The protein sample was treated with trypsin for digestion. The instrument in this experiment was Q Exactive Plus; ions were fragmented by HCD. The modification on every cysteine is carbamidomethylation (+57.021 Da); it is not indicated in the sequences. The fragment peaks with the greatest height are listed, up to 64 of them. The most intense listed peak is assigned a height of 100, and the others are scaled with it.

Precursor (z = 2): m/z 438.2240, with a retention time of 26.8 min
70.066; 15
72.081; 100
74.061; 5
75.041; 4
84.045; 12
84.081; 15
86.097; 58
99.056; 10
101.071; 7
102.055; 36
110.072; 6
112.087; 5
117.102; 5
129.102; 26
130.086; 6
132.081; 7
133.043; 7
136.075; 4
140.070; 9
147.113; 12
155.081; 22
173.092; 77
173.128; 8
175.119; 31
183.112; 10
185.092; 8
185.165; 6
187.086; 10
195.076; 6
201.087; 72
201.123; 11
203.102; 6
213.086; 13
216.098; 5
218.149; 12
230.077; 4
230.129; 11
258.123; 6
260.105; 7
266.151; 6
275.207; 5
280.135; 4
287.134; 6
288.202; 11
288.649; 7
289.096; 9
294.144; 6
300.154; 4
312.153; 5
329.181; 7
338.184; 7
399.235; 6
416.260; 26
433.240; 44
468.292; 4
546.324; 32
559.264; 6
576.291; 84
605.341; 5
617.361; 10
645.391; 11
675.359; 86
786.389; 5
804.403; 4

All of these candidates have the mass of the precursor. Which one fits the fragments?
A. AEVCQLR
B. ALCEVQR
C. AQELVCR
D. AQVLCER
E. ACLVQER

Candidate A.

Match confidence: firm
Ion assignments: immonium V = 72.081 | immonium E-H2O = 84.045 | immonium L/I = 86.097 | immonium Q = 101.071 | immonium E = 102.055 | immonium R-NH3 = 112.087 | immonium C(cam) = 133.043 | a2+ = 173.092 | y1+ = 175.119 | b2+ = 201.087 | VC internal = 260.105 | y4-NH3++ = 280.135 | y2+ = 288.202 | y4++ = 288.649 | CQ internal = 289.096 | b3+ = 300.154 | y5++ = 338.184 | y3-NH3+ = 399.235 | y3+ = 416.260 | y4-NH3+ = 559.264 | y4+ = 576.291 | y5+ = 675.359 | y6-H2O+ = 786.389 | y6+ = 804.403